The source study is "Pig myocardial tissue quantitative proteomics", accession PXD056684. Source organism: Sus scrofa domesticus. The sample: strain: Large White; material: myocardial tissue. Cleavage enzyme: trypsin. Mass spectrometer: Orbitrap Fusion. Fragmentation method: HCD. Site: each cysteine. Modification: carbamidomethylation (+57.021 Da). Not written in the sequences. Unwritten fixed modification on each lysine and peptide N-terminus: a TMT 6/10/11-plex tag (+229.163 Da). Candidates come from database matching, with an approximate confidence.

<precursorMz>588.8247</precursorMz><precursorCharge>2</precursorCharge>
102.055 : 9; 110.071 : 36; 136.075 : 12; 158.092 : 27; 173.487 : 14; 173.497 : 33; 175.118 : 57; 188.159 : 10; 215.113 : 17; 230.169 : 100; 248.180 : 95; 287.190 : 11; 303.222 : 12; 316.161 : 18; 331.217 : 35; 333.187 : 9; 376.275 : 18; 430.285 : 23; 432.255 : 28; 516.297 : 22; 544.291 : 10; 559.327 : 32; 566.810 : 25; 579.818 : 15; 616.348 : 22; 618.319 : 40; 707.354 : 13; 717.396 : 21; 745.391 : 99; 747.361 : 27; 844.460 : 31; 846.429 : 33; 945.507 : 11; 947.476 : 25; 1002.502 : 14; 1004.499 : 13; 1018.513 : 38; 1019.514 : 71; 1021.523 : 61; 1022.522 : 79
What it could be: {"TVEGEVTGR": "99%"}
Modifications: only the fixed ones; Precursor error: -0.1 ppm; Share of listed intensity explained: 53%; Bonds covered: 8 of 8; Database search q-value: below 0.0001; Measured neutral mass: 1175.635 Da; Order not shown by the fragments: none
Peak annotations: 102.06 imm. E, 158.09 y1-NH3, 175.12 y1, 215.11 y2-NH3, 230.17 whole tag, 303.22 a1, 316.16 y3-NH3, 331.22 b1, 333.19 y3, 430.29 b2, 432.26 y4, 559.33 b3, 579.82 parent-H2O^2, 616.35 b4, 618.32 y6, 717.40 a5, 745.39 b5, 747.36 y7, 844.46 b6, 846.43 y8, 945.51 b7